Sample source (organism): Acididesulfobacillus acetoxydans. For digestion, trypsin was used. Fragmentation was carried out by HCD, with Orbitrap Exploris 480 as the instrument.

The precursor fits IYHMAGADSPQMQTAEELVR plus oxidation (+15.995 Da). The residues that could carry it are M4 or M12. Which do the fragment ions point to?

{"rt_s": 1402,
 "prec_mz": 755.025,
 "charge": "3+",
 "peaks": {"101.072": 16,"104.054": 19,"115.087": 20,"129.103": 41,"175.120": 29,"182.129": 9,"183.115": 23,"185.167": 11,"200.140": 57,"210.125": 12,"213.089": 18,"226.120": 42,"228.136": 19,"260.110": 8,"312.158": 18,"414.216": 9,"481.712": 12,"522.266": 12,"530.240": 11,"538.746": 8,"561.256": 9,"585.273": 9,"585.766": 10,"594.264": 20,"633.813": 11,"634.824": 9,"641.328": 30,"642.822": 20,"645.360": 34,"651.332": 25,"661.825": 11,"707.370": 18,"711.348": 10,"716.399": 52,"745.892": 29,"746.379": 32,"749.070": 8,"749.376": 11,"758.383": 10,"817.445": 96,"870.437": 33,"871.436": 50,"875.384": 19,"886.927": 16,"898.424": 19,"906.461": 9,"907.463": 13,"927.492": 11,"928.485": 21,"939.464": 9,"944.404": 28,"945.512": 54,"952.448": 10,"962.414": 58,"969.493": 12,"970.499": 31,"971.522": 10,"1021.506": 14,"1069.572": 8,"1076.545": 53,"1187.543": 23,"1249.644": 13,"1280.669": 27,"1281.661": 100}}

Result: site M4, IYHM(+15.99)AGADSPQMQTAEELVR. On the basis of y11++ at 651.332, b9 at 962.414 and y9 at 1076.545, the site that fits is M4, not M12.

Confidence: 99%
Fragment matches:
m/z 175.120: y1
m/z 645.360: y5
m/z 716.399: y6
m/z 817.445: y7
m/z 945.512: y8
m/z 1076.545: y9
m/z 651.332: y11++
m/z 414.216: b3
m/z 561.256: b4
m/z 875.384: b8
m/z 962.414: b9
m/z 481.712: b9++
m/z 530.240: b10++
m/z 1187.543: b11
m/z 594.264: b11++
m/z 927.492: y8-H2O
m/z 928.485: y8-NH3
m/z 642.822: y11-NH3++
m/z 944.404: b9-H2O
m/z 101.072: imm Q
m/z 104.054: imm M